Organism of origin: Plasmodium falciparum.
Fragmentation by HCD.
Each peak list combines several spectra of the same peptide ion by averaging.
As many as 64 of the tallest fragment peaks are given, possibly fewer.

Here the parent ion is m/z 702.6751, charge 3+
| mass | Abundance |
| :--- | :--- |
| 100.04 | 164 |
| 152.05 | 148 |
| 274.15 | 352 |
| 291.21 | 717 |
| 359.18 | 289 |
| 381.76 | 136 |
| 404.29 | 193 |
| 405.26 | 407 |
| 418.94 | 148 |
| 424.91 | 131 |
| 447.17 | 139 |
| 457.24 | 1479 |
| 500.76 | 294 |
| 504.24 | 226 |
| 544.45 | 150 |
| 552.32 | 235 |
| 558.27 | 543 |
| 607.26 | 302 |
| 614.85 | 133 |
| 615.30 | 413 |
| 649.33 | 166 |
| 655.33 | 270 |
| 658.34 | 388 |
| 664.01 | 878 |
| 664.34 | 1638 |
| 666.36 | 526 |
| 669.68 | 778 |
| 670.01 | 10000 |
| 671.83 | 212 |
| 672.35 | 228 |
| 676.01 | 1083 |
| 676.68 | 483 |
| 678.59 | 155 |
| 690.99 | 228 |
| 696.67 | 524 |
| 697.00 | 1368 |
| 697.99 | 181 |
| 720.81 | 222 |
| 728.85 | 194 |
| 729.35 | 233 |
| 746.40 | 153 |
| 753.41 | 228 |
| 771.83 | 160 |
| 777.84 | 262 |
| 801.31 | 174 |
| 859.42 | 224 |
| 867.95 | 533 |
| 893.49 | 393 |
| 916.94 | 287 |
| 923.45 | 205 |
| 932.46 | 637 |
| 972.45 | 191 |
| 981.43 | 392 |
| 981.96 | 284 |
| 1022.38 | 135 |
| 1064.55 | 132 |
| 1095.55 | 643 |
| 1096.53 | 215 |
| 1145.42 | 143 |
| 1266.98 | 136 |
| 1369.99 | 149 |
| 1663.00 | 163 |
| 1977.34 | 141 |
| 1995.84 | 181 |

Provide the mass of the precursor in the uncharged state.
2105.003 Da, i.e. (m/z − 1.00728) × 3.

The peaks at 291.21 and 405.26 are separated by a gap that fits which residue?
Gap: 114.05 | Match: asparagine (N) | Residue mass: 114.04

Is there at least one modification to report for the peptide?
Yes, modified as follows: an iTRAQ 4-plex tag on the N-terminus, phosphorylation on T7 and an iTRAQ 4-plex tag on K15.

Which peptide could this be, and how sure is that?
{"[+144.1021]-ETEGRLT[+79.9663]SDNINFNK[+144.1021]": 0.95}

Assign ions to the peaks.
- 274.15: b(1)
- 291.21: y(1)
- 359.18: b(5)++
- 405.26: y(2)
- 457.24: b(7)-H3PO4++
- 500.76: b(8)-H3PO4++
- 504.24: b(3)
- 552.32: y(3)
- 558.27: b(9)-H3PO4++
- 607.26: b(9)++
- 615.30: b(10)-H3PO4++
- 649.33: y(4)-NH3
- 666.36: y(4)
- 670.01: precursor-H3PO4+++
- 671.83: b(11)-H3PO4++
- 696.67: precursor-H2O+++
- 697.00: precursor-NH3+++
- 720.81: b(11)++
- 728.85: b(12)-H3PO4++
- 729.35: b(12)-H3PO4++ isotope
- 777.84: b(12)++
- 859.42: b(14)-H3PO4++
- 867.95: y(14)-H3PO4++
- 893.49: y(6)
- 916.94: y(14)++
- 1095.55: y(8)

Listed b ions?
b1, b3, b5, b9, b11 and b12.